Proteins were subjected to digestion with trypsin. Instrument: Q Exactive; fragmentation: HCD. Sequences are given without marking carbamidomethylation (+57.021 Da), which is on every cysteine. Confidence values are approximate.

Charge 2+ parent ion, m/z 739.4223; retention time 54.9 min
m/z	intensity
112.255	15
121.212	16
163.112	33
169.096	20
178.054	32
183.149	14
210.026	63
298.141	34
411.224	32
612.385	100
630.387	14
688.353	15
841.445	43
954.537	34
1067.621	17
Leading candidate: IPAELLNDPLLNR - probable, 90%
Mods: none | Chemical formula: C66H112N18O20 | Theoretical neutral mass: 1476.8300 Da | Share of listed intensity explained: 61% | Cleavages seen: 4 of 12 | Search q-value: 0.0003 | Observed mass: 1476.830 Da | Stretches of unproven order: I1-E4, N7-D8, P9-R13
Labelled peaks:
  612.385 y5
  841.445 y7
  954.537 y8
  1067.621 y9
  411.224 b4
  183.149 a2
  169.096 internal-PA
  298.141 internal-PAE